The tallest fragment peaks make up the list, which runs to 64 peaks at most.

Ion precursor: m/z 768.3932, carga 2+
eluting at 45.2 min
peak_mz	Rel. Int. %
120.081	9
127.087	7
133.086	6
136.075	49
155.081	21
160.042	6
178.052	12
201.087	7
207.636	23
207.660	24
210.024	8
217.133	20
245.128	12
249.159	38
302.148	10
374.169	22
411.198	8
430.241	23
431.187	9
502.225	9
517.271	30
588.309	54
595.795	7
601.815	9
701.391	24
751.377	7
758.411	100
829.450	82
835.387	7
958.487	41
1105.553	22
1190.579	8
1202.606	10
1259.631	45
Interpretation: IYGPFEAGLASPTGR
ID confidence: very strong
Runners-up: n/a
PTMs: none
Elemental formula: C70H106N18O21
Precursor error: -4.0 ppm
Matched intensity: 86%
Cleavages seen: 10 of 14
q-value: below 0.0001
Source protein: Pyruvate carboxylase (RAM_08940, A0A9R0NT92)
Organism: Amycolatopsis mediterranei
Precursor neutral mass: 1534.772 Da
Order taken from the database: I1-Y2, P12-R15
Fragment ions: 430.241 y4; 517.271 y5; 588.309 y6; 701.391 y7; 758.411 y8; 829.450 y9; 958.487 y10; 1105.553 y11; 1202.606 y12; 601.815 y12++; 1259.631 y13; 835.387 b8; 249.159 a2; 127.087 int(GP-CO); 155.081 int(GP); 201.087 int(EA); 217.133 int(PF-CO); 245.128 int(PF); 302.148 int(GPF); 374.169 int(PFE); 431.187 int(GPFE); 502.225 int(PFEAG); 120.081 immonium F; 136.075 immonium Y

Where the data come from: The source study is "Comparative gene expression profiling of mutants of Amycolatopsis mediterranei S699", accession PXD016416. Sample source (organism): Amycolatopsis mediterranei S699. The enzyme used for digestion was trypsin. For these measurements the instrument was Q Exactive.